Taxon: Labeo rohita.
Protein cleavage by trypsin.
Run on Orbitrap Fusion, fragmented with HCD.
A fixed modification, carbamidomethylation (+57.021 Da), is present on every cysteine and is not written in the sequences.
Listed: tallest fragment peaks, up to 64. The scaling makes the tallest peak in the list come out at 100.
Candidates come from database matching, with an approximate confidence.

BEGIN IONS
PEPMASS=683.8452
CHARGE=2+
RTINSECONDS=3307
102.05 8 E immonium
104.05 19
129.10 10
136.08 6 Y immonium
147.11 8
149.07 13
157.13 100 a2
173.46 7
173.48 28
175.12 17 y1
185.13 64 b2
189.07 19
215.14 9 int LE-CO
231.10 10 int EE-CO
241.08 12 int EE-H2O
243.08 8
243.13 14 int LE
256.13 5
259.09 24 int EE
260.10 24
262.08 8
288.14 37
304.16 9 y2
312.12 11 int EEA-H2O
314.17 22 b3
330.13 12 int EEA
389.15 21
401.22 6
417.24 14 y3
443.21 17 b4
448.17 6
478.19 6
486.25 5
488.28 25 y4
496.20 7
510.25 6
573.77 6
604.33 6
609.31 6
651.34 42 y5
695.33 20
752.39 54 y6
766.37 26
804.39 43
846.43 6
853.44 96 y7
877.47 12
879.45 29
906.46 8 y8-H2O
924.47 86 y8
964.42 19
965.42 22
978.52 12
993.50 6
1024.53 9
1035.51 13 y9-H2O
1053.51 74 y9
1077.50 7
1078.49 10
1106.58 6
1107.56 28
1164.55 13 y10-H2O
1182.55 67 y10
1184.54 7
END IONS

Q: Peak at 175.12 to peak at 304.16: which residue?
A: The spacing of 129.04 matches glutamate (E), whose residue mass is 129.04.

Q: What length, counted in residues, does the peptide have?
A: 12 residues in total.

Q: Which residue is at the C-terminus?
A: R, arginine.

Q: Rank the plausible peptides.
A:
1. ALEEATTYALER | 99%
Further peaks fit a co-eluting peptide: MGVLCPTGCELK, 2+, precursor 682.82. Ions: y1 147.11, b2 189.07, b3 288.14, b4 401.22, y7 804.39, y8 964.42, y9 1077.50